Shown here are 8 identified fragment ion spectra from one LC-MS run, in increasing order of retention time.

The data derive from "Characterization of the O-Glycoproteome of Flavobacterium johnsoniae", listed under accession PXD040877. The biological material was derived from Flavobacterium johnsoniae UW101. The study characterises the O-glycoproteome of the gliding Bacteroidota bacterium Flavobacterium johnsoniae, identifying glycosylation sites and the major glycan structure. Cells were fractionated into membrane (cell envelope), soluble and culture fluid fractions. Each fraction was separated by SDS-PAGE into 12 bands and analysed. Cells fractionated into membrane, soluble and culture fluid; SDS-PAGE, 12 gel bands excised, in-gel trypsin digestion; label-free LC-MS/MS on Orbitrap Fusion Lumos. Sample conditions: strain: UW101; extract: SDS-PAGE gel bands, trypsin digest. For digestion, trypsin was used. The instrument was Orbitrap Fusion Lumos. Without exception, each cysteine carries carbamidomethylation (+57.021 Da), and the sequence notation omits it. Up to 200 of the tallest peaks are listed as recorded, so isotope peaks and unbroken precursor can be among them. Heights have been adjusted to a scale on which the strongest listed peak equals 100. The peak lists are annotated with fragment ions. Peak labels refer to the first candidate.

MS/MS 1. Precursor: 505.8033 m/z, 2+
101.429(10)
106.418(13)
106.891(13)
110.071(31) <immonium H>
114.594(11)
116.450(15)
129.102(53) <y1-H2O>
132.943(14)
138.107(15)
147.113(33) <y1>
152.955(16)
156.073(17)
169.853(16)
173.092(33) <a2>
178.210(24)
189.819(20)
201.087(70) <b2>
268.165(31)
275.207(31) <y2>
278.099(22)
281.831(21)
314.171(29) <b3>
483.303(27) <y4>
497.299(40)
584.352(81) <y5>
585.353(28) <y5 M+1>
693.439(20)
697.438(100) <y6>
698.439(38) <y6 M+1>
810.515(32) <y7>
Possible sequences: {"EAILTAHKK": 0.99}
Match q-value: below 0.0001
From protein: PfkB domain protein (Fjoh_0669, A5FM62)

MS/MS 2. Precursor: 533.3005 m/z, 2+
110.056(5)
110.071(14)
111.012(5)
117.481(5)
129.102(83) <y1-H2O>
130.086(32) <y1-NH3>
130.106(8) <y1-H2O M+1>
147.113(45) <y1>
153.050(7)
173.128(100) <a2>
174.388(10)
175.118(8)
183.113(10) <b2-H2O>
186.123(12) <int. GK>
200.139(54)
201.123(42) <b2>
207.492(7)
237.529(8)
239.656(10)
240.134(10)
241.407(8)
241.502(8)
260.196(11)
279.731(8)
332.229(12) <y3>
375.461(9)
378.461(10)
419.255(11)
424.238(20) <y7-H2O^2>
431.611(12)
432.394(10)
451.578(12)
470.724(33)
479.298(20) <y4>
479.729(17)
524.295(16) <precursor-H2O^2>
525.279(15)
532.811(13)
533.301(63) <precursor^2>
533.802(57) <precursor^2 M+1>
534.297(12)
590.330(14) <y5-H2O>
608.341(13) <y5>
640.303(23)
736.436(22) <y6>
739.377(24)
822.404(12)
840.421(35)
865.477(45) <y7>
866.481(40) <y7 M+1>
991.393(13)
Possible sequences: {"SLEKEFGKK": 0.99}
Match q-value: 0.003
From protein: D-aminoacyl-tRNA deacylase (dtd, A5FMN0)

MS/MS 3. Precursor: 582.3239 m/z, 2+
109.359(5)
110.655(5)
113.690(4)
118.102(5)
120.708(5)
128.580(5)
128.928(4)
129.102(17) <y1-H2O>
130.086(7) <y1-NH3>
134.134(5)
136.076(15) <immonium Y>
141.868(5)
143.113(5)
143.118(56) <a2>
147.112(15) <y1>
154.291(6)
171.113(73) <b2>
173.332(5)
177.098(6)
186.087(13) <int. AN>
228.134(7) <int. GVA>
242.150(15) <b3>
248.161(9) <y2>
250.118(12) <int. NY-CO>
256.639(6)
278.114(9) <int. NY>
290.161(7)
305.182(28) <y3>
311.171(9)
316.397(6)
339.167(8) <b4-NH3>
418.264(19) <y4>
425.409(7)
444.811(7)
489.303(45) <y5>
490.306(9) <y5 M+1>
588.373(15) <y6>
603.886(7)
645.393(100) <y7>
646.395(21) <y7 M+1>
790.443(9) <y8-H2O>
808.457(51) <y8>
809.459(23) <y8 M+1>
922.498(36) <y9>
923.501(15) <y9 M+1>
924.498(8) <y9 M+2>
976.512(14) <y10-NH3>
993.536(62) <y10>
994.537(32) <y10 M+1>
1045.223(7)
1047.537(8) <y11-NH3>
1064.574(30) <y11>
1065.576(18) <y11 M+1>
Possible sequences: {"VAANYGVALGTK": 0.99}
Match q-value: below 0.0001
From protein: TonB-dependent receptor (Fjoh_2466, A5FH32)

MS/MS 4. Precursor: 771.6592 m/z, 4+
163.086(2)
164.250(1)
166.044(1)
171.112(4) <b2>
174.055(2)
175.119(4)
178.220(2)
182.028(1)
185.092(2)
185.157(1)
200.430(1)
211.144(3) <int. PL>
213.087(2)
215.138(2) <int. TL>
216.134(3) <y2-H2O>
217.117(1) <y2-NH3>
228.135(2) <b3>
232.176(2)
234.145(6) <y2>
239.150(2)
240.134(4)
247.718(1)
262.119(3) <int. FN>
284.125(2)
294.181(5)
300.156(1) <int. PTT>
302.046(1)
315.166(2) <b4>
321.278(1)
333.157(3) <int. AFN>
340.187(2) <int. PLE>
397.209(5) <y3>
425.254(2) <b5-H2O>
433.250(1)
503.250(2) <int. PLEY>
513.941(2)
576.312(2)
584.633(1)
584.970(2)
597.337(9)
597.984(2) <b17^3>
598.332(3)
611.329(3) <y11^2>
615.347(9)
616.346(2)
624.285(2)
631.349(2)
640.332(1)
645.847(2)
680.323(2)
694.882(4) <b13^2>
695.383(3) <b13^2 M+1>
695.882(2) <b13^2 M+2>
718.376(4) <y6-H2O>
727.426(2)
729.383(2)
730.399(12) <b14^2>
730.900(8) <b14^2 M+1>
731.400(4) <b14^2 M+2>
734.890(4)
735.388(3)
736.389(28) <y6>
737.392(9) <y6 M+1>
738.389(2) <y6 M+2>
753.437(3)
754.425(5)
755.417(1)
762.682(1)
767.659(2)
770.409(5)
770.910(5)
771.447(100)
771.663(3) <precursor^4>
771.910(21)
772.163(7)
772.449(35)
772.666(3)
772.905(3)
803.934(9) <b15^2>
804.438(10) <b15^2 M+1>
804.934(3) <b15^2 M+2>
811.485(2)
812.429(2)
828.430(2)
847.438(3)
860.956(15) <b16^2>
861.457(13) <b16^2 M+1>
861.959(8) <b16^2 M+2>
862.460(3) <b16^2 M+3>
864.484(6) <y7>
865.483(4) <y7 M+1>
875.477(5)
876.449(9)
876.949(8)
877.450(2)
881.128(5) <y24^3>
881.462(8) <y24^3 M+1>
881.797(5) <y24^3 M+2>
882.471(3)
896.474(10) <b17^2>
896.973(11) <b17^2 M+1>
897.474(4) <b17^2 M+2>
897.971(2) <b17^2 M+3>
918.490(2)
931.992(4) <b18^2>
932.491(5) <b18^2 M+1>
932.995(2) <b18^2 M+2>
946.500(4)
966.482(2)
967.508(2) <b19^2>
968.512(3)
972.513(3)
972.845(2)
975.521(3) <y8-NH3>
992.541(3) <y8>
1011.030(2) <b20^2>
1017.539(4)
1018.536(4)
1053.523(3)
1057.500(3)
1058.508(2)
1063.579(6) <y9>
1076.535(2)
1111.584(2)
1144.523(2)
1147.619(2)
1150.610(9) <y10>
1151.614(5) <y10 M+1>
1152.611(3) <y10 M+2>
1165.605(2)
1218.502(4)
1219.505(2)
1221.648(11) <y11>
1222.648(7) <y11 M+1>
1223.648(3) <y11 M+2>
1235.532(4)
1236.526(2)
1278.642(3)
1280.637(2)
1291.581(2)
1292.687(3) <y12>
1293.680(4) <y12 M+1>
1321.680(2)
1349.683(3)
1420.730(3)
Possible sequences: {"GLGSKPTTLRDYVAFNAAASAQKPLEYSK": 0.99}
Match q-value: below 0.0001
From protein: RagB/SusD domain protein (Fjoh_2893, A5FFU9)

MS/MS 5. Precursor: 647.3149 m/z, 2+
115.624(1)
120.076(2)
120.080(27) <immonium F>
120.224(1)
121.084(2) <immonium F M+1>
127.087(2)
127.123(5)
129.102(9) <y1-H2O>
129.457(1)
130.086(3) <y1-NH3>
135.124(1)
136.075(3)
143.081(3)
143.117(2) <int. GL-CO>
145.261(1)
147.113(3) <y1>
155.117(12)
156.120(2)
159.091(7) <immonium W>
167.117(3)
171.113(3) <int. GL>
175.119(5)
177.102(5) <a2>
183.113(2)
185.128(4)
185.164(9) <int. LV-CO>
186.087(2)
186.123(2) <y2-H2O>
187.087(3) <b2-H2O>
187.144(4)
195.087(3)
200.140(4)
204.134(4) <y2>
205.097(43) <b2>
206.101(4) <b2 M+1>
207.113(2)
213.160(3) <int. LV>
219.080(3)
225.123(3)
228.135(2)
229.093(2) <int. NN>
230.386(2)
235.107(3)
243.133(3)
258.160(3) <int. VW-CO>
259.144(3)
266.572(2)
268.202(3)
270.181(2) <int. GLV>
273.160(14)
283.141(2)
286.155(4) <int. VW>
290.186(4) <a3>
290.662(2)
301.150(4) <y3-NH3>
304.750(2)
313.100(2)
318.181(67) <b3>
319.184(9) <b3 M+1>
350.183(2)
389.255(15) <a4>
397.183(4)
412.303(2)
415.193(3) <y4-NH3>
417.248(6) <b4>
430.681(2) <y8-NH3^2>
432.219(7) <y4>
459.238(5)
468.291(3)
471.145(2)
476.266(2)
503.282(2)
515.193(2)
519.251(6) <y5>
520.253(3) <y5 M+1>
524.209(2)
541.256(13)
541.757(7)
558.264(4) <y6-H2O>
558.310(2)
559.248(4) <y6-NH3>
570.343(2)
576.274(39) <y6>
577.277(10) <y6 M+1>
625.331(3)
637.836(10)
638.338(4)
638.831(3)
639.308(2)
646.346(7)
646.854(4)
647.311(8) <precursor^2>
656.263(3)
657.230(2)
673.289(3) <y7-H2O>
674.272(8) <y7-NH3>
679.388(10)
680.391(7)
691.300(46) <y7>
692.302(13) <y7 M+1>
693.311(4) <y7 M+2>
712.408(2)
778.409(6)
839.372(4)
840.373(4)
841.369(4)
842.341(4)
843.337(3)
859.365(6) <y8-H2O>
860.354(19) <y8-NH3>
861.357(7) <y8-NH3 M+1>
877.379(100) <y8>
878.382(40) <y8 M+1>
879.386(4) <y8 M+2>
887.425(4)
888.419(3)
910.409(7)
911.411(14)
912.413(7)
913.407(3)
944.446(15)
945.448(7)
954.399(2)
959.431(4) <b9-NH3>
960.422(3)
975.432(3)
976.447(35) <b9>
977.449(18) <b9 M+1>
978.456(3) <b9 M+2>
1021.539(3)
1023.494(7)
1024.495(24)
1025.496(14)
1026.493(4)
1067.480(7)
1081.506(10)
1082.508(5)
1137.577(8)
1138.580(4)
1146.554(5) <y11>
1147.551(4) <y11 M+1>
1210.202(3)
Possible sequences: {"FGLVWDGSNNGK": 0.99}
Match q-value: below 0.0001
From protein: Aldo/keto reductase (Fjoh_4616, A5FAZ9)

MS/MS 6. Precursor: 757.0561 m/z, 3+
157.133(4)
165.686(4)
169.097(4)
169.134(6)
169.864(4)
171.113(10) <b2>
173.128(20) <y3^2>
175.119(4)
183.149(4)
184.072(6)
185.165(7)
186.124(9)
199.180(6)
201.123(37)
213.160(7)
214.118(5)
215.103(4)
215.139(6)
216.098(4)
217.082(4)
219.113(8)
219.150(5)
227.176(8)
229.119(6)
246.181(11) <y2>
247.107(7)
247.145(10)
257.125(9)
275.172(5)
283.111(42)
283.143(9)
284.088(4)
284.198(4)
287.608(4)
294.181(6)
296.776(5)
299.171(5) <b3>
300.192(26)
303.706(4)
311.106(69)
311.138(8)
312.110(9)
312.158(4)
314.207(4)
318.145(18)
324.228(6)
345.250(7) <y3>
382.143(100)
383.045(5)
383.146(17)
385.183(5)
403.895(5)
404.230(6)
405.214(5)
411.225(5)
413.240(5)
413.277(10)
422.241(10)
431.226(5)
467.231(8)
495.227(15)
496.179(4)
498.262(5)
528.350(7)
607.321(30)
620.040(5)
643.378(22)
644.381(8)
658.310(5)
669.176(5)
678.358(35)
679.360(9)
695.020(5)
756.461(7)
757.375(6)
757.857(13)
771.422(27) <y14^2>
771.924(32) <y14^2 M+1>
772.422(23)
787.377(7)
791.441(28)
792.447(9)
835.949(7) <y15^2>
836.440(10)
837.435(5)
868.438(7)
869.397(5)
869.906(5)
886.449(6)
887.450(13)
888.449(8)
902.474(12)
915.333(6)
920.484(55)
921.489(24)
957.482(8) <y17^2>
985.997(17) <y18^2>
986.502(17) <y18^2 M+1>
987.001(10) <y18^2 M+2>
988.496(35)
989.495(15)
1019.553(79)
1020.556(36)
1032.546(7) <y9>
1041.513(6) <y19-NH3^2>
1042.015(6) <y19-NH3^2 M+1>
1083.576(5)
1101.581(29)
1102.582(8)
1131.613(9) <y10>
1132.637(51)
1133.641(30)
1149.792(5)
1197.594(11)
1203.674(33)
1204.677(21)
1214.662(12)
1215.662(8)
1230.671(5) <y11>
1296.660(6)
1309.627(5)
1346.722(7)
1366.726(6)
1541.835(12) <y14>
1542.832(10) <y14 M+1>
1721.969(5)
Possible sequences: {"VAQGNEEPVDVVGMRLDDVVK": 0.90}
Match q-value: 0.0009
From protein: Carboxyl-terminal processing peptidase-1 (Fjoh_1430, A5FK03)
Another precursor seems to contribute: TVVLLTDEPSLAAGK [z=2] - 201.123 (b2), 275.172 (y3), 300.192 (b3), 413.277 (b4), 643.378 (y7), 772.422 (y8), 887.450 (y9), 988.496 (y10), 1101.581 (y11), 1214.662 (y12)

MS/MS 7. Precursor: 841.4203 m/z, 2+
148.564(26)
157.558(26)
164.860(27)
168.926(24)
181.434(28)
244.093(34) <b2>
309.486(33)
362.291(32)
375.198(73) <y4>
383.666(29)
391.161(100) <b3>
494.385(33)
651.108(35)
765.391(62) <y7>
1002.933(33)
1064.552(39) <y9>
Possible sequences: {"QDFLNWINLYGNGK": 0.90}
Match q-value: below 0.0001
From protein: VWFA domain-containing protein (Fjoh_2058, A5FI82)

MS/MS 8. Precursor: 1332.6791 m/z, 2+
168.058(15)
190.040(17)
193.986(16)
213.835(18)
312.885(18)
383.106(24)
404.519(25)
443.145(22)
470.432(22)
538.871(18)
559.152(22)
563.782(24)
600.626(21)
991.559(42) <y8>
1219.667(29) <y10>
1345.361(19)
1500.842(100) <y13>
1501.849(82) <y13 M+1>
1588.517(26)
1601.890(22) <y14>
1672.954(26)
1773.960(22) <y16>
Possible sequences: {"IADNSAAM(ox)TTATPAIIDINYILAER": 0.90}
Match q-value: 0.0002
From protein: RagB/SusD domain protein (Fjoh_3881, A5FD24)